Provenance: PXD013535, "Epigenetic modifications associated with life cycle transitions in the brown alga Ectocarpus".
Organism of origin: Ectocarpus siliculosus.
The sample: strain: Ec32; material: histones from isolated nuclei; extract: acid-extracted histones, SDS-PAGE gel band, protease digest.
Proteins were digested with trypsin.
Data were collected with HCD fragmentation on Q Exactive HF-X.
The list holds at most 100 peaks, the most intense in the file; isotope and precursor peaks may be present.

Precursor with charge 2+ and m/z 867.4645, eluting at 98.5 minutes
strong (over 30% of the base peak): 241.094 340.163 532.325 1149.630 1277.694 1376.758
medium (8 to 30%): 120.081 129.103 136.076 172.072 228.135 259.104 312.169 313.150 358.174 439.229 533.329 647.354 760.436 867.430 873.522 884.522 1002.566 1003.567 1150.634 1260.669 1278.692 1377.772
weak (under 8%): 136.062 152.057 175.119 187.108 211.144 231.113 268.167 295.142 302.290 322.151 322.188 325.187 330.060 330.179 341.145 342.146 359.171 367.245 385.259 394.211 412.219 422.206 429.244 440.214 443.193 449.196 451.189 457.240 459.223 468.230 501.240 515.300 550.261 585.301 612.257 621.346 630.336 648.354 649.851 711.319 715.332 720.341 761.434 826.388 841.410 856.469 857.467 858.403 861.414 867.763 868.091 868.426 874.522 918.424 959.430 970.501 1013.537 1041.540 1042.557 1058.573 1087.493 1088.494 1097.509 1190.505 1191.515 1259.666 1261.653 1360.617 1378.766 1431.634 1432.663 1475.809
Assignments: {"322.188": "y2", "532.325": "y4", "647.354": "y5", "760.436": "y6", "873.522": "y7", "1002.566": "y8", "1149.630": "y9", "1277.694": "y10", "1376.758": "y11", "172.072": "b2", "259.104": "b3", "358.174": "b4", "457.240": "b5", "585.301": "b6", "861.414": "b8", "515.300": "y4-NH3", "1259.666": "y10-H2O", "1260.669": "y10-NH3", "241.094": "b3-H2O", "340.163": "b4-H2O", "341.145": "b4-NH3", "439.229": "b5-H2O", "440.214": "b5-NH3", "231.113": "a3", "330.179": "a4", "429.244": "a5", "187.108": "int SV", "211.144": "int PL", "228.135": "int VQ", "367.245": "int PLR", "120.081": "Imm-F", "342.146": "b4-NH3 iso1", "533.329": "y4 iso1", "648.354": "y5 iso1", "761.434": "y6 iso1", "874.522": "y7 iso1", "1003.567": "y8 iso1", "1150.634": "y9 iso1", "1278.692": "y10 iso1", "1377.772": "y11 iso1", "1378.766": "y11 iso2"}
Candidate: GNSVVQFEILDPLRF
Match confidence: high
Close rivals: none
Elemental formula: C80H124N20O23 | Error: -0.2 ppm | Matched intensity: 69% | Bonds covered: 11 of 14 | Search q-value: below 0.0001 | Organism: Ectocarpus siliculosus | Measured neutral mass: 1732.914 Da